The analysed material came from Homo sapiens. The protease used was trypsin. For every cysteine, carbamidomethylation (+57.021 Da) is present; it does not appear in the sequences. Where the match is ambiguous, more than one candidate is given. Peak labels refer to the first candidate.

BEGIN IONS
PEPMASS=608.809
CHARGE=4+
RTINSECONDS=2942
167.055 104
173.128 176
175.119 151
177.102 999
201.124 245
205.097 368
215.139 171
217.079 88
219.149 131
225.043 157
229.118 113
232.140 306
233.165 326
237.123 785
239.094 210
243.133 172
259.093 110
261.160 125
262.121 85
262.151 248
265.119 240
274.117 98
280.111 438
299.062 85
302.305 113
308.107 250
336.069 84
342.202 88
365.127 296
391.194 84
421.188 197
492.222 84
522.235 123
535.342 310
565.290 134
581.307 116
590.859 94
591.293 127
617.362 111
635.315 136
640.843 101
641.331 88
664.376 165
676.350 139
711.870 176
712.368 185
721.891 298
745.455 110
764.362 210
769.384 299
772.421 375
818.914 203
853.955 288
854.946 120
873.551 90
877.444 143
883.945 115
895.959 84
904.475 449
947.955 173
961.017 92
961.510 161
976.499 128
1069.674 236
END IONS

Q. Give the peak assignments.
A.
* 175.119 = y1+ +R
* 262.151 = y2+ +S
* 391.194 = y3+ +E
* 617.362 = y5+ +LL
* 745.455 = y6+ +K
* 873.551 = y7+ +K
* 1069.674 = y9+ +PV
* 535.342 = y9++
* 664.376 = y11++ +EE
* 721.891 = y12++ +D
* 772.421 = y13++ +T
* 853.955 = y14++ +Y
* 904.475 = y15++ +T
* 961.017 = y16++ +I
* 205.097 = b2+ +GF
* 365.127 = b3+ +C
* 590.859 = y10-H2O++
* 895.959 = y15-NH3++
* 177.102 = a2+
* 421.188 = int. CFI
* 522.235 = int. CFIT
* 961.510 = y16++ isotope

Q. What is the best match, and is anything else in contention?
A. GFCFITYTDEEPVKKLLESR
Conf.: 99%